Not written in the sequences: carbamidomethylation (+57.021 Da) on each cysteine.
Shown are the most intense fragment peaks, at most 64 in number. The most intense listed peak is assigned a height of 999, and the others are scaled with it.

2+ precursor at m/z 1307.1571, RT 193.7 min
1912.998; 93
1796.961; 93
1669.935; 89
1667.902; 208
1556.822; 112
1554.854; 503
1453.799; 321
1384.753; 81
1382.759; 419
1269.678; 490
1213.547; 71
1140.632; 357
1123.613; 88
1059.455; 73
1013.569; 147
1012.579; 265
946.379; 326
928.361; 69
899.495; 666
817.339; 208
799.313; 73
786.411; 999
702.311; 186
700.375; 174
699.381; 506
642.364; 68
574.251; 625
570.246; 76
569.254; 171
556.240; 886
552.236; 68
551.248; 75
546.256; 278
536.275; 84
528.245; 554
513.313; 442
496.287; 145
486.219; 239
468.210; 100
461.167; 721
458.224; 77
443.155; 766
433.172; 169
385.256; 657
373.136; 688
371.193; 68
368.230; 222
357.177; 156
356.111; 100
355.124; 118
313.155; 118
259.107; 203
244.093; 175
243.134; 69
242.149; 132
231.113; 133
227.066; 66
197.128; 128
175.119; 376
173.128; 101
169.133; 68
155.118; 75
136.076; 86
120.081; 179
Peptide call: (pyro)-QFDSIQDEITALEQIISGEQPLR
Certainty: high
Modified residues: cyclisation to pyroglutamate on the N-terminus; Explained intensity: 82%; Cleavages seen: 19 of 22; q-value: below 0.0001; Protein's organism: Proteus mirabilis; Observed mass: 2612.300 Da; Residues whose order the peaks leave open: Q1-F2, D3-S4, P21-L22
Ions assigned: 175.119 y1 +R, 385.256 y3 +PL, 513.313 y4 +Q, 642.364 y5 +E, 699.381 y6 +G, 786.411 y7 +S, 899.495 y8 +I, 1012.579 y9 +I, 1140.632 y10 +Q, 1269.678 y11 +E, 1382.759 y12 +L, 1453.799 y13 +A, 1554.854 y14 +T, 1796.961 y16 +EI, 259.107 b2 +(pyro)-QF, 461.167 b4 +DS, 574.251 b5 +I, 702.311 b6 +Q, 817.339 b7 +D, 946.379 b8 +E, 1059.455 b9 +I, 368.230 y3-NH3, 496.287 y4-NH3, 1123.613 y10-NH3, 443.155 b4-H2O, 556.240 b5-H2O, 799.313 b7-H2O, 928.361 b8-H2O, 1213.547 b11-H2O, 231.113 a2, 433.172 a4, 546.256 a5, 242.149 internal-IQ, 243.134 internal-EI, 244.093 internal-QD, 355.124 internal-QDE-H2O, 357.177 internal-IQD, 371.193 internal-LEQ, 373.136 internal-QDE, 486.219 internal-IQDE, 120.081 immonium F

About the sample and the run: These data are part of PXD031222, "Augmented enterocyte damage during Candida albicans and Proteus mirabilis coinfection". Organisms in this study: Candida albicans and Proteus mirabilis HI4320. Sample conditions: strain: HI4320; medium: KBM cell culture medium; treatment: none (unconditioned medium); time: 5 h. Proteins were subjected to digestion with trypsin. Instrument = Q Exactive HF.